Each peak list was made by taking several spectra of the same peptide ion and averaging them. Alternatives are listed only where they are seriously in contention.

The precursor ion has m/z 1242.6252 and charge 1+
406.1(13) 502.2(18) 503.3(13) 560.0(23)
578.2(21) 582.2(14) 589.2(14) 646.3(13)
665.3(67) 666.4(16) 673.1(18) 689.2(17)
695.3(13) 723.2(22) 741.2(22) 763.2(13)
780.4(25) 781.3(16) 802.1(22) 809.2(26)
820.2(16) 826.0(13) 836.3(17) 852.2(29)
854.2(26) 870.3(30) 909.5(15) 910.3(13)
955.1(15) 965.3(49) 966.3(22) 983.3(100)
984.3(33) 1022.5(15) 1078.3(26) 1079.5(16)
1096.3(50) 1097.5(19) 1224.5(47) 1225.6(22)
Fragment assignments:
502.2,y4
665.3,y5 +Y
780.4,y6 +D
1022.5,y8 +IE
578.2,b5
741.2,b6 +Y
854.2,b7 +L
983.3,b8 +E
1096.3,b9 +I
723.2,b6-H2O
836.3,b7-H2O
965.3,b8-H2O
1224.5,parent-H2O
666.4,y5 isotope
781.3,y6 isotope
966.3,b8-H2O isotope
984.3,b8 isotope
1097.5,b9 isotope
Peptide call: YGIEDYLEIK [0.99]
Modified residues: none | Formula: C58H87N11O19 | Calculated monoisotopic mass: 1241.6180 Da | Share of listed intensity explained: 60% | Bonds covered: 7 of 9 | Protein match: Succinate-semialdehyde dehydrogenase [NADP(+)] GabD (gabD, P25526) | Order not fixed by the main ion series: Y1-G2, I3-E4

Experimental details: The sample was obtained from Escherichia coli. Fragmentation mode: CID. Fragment masses are of low resolution, good to about 0.5 m/z.